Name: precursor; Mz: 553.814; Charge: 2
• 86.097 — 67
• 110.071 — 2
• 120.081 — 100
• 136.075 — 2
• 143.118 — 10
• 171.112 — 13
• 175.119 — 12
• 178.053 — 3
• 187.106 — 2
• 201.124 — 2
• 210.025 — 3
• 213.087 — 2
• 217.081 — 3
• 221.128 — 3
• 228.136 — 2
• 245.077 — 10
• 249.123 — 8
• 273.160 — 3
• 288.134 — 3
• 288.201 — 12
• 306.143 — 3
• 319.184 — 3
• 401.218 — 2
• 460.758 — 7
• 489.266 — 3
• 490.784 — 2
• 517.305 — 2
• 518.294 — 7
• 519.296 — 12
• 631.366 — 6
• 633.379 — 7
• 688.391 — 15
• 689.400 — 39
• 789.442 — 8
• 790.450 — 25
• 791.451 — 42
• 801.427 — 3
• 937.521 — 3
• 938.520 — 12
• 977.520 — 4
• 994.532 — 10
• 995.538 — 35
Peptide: LGFTGITEIR - 0.99
Molecular formula: C50H83N13O15 | Bond coverage: 7 of 9 | Protein match: Phosphoribosylformylglycinamidine synthase subunit PurS (purS, A0A9R0P7M9) | Precursor neutral mass: 1105.613 Da | Residues the ladder does not order: L1-G2, T7-E8
Explained peaks:
- y1, 175.119
- y2, 288.201
- y4, 518.294
- y5, 631.366
- y6, 688.391
- y7, 789.442
- b2, 171.112
- b4-H2O, 401.218
- b8-H2O, 801.427
- a2, 143.118
- internal-FT-CO, 221.128
- internal-FT, 249.123
- internal-GFT-H2O, 288.134
- internal-GFT, 306.143
- L/I immonium, 86.097
- F immonium, 120.081

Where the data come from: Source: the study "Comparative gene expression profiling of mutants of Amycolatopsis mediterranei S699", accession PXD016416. The sample material stems from Amycolatopsis mediterranei S699. Proteins were subjected to digestion with trypsin. Data were collected on Q Exactive.